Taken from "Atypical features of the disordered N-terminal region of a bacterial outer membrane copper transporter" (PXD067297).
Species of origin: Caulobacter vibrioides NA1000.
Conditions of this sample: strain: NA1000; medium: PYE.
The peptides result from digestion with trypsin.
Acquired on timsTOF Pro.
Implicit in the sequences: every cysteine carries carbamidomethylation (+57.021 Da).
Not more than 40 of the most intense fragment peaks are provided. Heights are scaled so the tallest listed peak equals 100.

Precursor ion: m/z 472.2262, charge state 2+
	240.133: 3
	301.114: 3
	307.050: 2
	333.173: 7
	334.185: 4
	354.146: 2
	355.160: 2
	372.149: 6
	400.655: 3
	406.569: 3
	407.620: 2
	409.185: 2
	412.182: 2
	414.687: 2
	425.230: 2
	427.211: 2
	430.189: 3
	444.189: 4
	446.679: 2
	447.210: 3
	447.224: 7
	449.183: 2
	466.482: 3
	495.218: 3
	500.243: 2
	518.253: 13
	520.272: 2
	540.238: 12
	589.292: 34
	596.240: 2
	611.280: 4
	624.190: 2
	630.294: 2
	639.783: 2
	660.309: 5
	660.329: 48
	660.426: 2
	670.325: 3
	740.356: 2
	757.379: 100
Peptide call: GEPAAANDAK
Chance of being right: 99%
Runners-up: none close
Molecular formula: C38H62N12O16 | Theoretical neutral mass: 942.4407 Da | Mass error: -3.0 ppm | Explained intensity: 80% | Bonds covered: 6 of 9 | Taxon: Caulobacter vibrioides | Observed mass: 942.438 Da | Order taken from the database: G1-E2, D8-K10
Assignments: int PAA 240.133; int AND 301.114; y3+ 333.173; b4+ 355.160; int AAND 372.149; y4-NH3+ 430.189; y4+ 447.224; y5-H2O+ 500.243; y5+ 518.253; int PAAAND 540.238; y6+ 589.292; b7+ 611.280; y7+ 660.329; y8-NH3+ 740.356; y8+ 757.379